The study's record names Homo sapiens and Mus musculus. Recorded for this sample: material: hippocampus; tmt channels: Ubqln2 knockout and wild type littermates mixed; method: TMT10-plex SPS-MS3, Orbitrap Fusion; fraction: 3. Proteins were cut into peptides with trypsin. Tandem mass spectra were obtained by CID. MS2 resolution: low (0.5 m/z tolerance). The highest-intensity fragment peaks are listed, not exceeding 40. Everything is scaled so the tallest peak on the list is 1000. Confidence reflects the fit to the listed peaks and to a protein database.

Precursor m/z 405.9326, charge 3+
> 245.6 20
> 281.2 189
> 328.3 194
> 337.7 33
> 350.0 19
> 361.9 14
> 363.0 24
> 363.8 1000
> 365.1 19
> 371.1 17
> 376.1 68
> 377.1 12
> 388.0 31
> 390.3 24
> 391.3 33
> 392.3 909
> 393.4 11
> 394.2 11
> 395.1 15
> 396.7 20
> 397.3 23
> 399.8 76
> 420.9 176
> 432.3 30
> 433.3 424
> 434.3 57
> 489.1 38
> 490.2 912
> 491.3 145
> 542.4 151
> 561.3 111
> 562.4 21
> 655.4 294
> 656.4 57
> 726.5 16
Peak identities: 363.8 = b5^2 | 490.2 = y3 | 392.3 = b6^2 | 433.3 = y2 | 655.4 = b4 | 328.3 = b4^2 | 281.2 = y4^2 | 420.9 = b7^2 | 542.4 = b3 | 491.3 = y3 isotope | 561.3 = y4 | 376.1 = y1 | 434.3 = y2 isotope | 656.4 = b4 isotope | 337.7 = y5^2 | 562.4 = y4 isotope | 245.6 = y3^2 | 726.5 = b5 | 377.1 = y1 isotope
Top candidate: (tmt)-QALLAGGK(tmt) - 99%
Theoretical neutral mass: 1214.7753 Da
Matched intensity: 92%
Bonds covered: 5 of 7
Protein match: G0/G1 switch protein 2 (G0s2, Q61585)
Protein positions: 78-85
Precursor neutral mass: 1214.776 Da
Order taken from the database: Q1-L3